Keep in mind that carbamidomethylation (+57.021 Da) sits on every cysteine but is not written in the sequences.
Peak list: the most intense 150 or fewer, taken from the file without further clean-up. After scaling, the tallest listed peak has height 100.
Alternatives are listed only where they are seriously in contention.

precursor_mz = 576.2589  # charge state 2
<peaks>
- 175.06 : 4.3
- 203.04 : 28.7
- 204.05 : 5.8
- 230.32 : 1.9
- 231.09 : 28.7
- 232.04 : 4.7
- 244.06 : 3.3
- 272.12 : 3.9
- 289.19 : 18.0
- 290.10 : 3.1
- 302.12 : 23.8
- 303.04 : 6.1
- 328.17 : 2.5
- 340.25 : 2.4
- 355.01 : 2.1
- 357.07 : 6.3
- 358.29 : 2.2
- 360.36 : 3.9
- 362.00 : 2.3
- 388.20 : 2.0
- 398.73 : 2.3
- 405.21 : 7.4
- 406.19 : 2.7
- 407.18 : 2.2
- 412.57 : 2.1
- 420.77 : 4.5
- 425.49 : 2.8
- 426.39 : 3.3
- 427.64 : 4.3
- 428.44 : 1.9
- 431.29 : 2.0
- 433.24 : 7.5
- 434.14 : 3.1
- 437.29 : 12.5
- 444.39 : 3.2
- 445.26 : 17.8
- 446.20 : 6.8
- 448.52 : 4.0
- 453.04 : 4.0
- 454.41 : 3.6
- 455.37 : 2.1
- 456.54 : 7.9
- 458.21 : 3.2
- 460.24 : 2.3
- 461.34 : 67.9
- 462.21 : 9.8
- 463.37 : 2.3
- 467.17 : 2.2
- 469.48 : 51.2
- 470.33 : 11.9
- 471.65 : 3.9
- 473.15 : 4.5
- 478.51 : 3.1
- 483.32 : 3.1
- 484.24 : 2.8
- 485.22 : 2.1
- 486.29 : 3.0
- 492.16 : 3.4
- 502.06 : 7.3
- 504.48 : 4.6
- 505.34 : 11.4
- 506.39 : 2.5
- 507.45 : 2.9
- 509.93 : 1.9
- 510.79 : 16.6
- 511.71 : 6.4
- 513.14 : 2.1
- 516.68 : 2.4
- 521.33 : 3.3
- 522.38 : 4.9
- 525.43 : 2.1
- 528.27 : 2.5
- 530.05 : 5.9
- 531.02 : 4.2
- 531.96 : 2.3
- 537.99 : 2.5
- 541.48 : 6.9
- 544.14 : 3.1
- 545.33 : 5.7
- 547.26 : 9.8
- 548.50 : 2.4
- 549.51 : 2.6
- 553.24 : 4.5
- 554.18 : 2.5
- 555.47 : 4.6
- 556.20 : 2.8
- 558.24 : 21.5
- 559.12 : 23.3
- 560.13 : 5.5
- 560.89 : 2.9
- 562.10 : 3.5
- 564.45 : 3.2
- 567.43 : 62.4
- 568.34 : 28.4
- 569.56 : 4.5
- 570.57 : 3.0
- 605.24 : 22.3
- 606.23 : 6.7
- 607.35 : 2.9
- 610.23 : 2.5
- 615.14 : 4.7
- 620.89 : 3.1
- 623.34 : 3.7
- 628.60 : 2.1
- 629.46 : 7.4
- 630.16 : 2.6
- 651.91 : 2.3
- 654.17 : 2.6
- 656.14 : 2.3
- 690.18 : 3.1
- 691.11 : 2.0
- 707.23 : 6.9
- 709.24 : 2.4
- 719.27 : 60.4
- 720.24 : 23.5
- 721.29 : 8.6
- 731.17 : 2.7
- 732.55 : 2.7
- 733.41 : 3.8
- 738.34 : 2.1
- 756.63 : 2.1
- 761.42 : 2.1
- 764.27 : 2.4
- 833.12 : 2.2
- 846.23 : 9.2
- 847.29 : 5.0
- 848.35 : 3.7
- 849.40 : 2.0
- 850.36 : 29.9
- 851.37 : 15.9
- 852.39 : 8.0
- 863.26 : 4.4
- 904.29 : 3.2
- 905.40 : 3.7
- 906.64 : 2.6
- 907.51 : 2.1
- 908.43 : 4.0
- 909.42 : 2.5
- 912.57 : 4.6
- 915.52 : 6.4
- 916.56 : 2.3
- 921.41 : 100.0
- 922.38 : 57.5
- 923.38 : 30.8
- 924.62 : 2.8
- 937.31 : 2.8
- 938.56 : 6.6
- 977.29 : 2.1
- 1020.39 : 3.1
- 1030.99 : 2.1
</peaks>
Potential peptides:
1. MVAMNCGVNR (prob. 99%)
Modified residues: only the fixed ones
Elemental formula: C44H78N16O14S3
Theoretical neutral mass: 1150.5046 Da
Share of listed intensity explained: 52%
Backbone bonds with an ion: 9 of 9
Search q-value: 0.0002
Order taken from the database: none
What each peak is:
mz,ion
921.41,y8
461.34,y8(2+)
567.43,parent-H2O(2+)
719.27,y6
922.38,y8 M+1
850.36,y7
203.04,a2
231.09,b2
302.12,b3
720.24,y6 M+1
605.24,y5
289.19,y2
445.26,y4
510.79,y9(2+)
851.37,y7 M+1
547.26,b5
846.23,b8-NH3
433.24,b4
405.21,a4
707.23,b6
446.20,y4 M+1
606.23,y5 M+1
847.29,b8-NH3 M+1
863.26,b8
175.06,y1
434.14,b4 M+1
764.27,b7
388.20,y3

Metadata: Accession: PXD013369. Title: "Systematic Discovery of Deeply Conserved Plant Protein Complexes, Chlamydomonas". Sample origin: Chlamydomonas reinhardtii. Recorded for this sample: run type: fraction series; strain: UTEX 2337 (cell wall-less); material: whole cells; extract: nuclear extract (CelLytic PN kit); method: size exclusion fractionation (BioSep-SEC-s4000), Orbitrap Fusion; fraction: 14. Proteins were cut into peptides with trypsin. MS2 resolution: low (0.5 m/z tolerance).